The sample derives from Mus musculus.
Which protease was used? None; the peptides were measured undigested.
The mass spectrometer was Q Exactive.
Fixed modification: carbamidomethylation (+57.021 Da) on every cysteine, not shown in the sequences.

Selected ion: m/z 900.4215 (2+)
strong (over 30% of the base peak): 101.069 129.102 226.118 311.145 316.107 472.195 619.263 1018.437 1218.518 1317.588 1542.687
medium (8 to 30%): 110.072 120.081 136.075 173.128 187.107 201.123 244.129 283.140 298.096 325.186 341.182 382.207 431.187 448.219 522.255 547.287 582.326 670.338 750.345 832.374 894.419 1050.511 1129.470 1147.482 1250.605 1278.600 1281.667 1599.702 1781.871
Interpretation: SLGPQVAEGENVFGVCH
Estimated probability: 99%
Modifications: only the fixed ones; Chemical formula: C77H118N22O26S; Mass error: -1.3 ppm; Explained intensity: 65%; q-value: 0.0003; From protein: Small ribosomal subunit protein uS11 (Rps14, P62264); Protein positions: 16-32; Species: Mus musculus; Measured neutral mass: 1798.828 Da
Assignments:
y11: 1218.518
y9: 1018.437
y5: 619.263
internal-PQ: 226.118
y2: 316.107
y4: 472.195
y14: 1542.687
Imm-Q: 101.069
y12: 1317.588
Imm-H: 110.072
y10: 1147.482
internal-GPQ: 283.140
y7: 832.374
y15: 1599.702
a2: 173.128
internal-PQV: 325.186
y2-H2O: 298.096
b6: 582.326
Imm-F: 120.081
internal-GPQV: 382.207
y10-H2O: 1129.470
b2: 201.123